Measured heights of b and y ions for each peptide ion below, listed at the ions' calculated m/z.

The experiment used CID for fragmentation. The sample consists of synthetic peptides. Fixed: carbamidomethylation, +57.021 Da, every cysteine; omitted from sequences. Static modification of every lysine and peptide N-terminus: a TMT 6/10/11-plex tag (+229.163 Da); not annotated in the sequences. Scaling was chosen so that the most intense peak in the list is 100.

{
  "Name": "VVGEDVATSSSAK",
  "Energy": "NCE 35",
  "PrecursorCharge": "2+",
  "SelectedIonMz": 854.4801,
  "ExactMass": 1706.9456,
  "productMz": [329.239, 376.276, 428.307, 447.313, 485.328, 534.345, 614.371, 621.377, 690.364, 708.409, 729.398, 809.457, 828.466, 880.494, 899.504, 979.562, 1000.551, 1087.583, 1094.589, 1174.615, 1223.632, 1261.647, 1280.653, 1332.684, 1379.722],
  "y": [28, 16, 24, 10, 7, 11, 21, 15, 2, 29, 100, 36, 32, 44, 26, 73, 13, 6, 25, 5, 7, 5, 40, 7, 48],
  "ion": ["b1", "y1", "b2", "y2", "b3", "y3", "b4", "y4", "y12^2+", "y5", "b5", "y6", "b6", "y7", "b7", "y8", "b8", "b9", "y9", "b10", "y10", "b11", "y11", "b12", "y12"]
}

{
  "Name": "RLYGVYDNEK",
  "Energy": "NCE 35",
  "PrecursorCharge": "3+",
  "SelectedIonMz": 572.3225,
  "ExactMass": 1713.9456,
  "productMz": [193.639, 331.713, 360.224, 376.276, 386.271, 409.758, 449.229, 491.290, 499.355, 505.318, 527.274, 548.803, 605.825, 619.361, 662.419, 670.346, 719.440, 734.388, 818.509, 897.452, 981.572, 1096.599],
  "y": [1, 1, 4, 20, 1, 7, 1, 12, 2, 11, 1, 100, 12, 56, 2, 11, 2, 13, 6, 4, 1, 2],
  "ion": ["b1^2+", "b3^2+", "b4^2+", "y1", "b1", "b5^2+", "y5^2+", "b6^2+", "b2", "y2", "y7^2+", "b7^2+", "b8^2+", "y3", "b3", "b9^2+", "b4", "y4", "b5", "y5", "b6", "b7"]
}

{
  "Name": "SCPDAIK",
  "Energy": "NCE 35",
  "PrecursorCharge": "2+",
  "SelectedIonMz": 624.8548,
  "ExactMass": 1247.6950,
  "productMz": [317.202, 376.276, 477.233, 489.360, 560.397, 574.286, 675.424, 689.313, 760.350, 772.477, 873.434, 932.507],
  "y": [8, 25, 22, 9, 99, 1, 3, 100, 10, 37, 11, 6],
  "ion": ["b1", "y1", "b2", "y2", "y3", "b3", "y4", "b4", "b5", "y5", "b6", "y6"]
}

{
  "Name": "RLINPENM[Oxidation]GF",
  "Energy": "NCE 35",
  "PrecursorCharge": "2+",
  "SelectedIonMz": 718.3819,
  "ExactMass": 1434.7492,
  "productMz": [370.143, 386.271, 412.271, 476.793, 484.186, 499.355, 533.814, 607.332, 612.439, 613.229, 635.842, 710.281, 726.482, 823.535, 824.324, 937.408, 952.578, 1050.492, 1066.621, 1213.656],
  "y": [6, 17, 3, 43, 14, 12, 86, 49, 75, 25, 57, 54, 100, 4, 19, 2, 44, 5, 21, 3],
  "ion": ["y3", "b1", "b5^2+", "b6^2+", "y4", "b2", "b7^2+", "b8^2+", "b3", "y5", "b9^2+", "y6", "b4", "b5", "y7", "y8", "b6", "y9", "b7", "b8"]
}

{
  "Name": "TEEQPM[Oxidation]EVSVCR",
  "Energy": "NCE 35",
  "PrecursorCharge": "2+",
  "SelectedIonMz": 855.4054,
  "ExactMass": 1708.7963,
  "productMz": [331.218, 335.150, 434.218, 460.260, 521.250, 561.258, 589.303, 620.318, 690.300, 717.362, 749.361, 896.396, 961.450, 993.449, 1090.492, 1121.508, 1189.561, 1250.550, 1276.593, 1375.661, 1379.593, 1535.692],
  "y": [11, 5, 5, 40, 21, 14, 77, 56, 2, 100, 9, 2, 6, 54, 30, 31, 24, 24, 5, 10, 12, 9],
  "ion": ["b1", "y2", "y3", "b2", "y4", "y9^2+", "b3", "y5", "y11^2+", "b4", "y6", "y7", "b6", "y8", "b7", "y9", "b8", "y10", "b9", "b10", "y11", "b11"]
}

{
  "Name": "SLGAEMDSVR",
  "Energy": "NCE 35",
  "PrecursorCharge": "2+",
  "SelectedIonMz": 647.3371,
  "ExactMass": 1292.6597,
  "productMz": [274.187, 317.202, 361.219, 430.286, 476.246, 487.308, 558.345, 607.287, 687.387, 736.329, 807.367, 818.428, 864.388, 933.455, 977.472, 1020.487, 1119.555],
  "y": [3, 16, 76, 11, 3, 9, 15, 28, 46, 5, 4, 10, 23, 100, 14, 14, 8],
  "ion": ["y2", "b1", "y3", "b2", "y4", "b3", "b4", "y5", "b5", "y6", "y7", "b6", "y8", "b7", "y9", "b8", "b9"]
}

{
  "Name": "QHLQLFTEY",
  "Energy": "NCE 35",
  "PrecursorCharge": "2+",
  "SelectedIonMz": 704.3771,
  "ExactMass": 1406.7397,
  "productMz": [311.124, 358.229, 368.719, 412.171, 425.261, 495.288, 498.795, 549.319, 559.240, 608.372, 613.840, 672.324, 736.430, 800.383, 849.514, 913.467, 996.583, 1050.526, 1097.630],
  "y": [2, 3, 29, 8, 50, 10, 39, 21, 7, 17, 100, 7, 27, 4, 36, 2, 37, 1, 6],
  "ion": ["y2", "b1", "b4^2+", "y3", "b5^2+", "b2", "b6^2+", "b7^2+", "y4", "b3", "b8^2+", "y5", "b4", "y6", "b5", "y7", "b6", "y8", "b7"]
}